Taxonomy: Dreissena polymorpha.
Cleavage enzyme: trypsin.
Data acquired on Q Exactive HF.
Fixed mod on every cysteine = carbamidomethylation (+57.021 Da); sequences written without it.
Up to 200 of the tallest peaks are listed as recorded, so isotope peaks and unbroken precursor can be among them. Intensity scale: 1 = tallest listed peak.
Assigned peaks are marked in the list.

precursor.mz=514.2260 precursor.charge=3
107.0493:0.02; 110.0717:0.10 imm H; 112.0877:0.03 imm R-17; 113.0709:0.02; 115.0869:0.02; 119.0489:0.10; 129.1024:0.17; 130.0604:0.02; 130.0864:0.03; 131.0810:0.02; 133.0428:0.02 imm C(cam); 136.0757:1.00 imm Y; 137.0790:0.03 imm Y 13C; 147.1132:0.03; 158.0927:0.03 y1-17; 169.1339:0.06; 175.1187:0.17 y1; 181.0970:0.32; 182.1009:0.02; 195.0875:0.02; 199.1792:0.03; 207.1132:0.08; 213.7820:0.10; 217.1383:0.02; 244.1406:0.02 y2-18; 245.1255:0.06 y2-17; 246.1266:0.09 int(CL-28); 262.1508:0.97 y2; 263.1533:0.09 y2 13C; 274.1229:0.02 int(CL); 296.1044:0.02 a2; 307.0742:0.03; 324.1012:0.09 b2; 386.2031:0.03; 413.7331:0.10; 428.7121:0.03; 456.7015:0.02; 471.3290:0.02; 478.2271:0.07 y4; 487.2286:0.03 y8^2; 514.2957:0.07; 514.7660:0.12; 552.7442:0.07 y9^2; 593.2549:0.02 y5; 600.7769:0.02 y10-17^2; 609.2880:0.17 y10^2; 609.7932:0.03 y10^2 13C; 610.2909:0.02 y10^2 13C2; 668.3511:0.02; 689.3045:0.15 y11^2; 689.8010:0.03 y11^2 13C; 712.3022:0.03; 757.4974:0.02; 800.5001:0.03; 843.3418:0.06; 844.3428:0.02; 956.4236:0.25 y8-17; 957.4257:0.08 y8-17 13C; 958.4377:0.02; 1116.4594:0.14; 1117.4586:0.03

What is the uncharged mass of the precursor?
First m/z − 1.00728, then × 3: 1539.656 Da.

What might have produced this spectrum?
YCLMSHRDTDSR
How sure: very strong
Lower-ranked matches: nothing close

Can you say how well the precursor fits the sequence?
The m/z calculates to 514.2259, so the error is +0.2 ppm.

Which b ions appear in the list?
b2.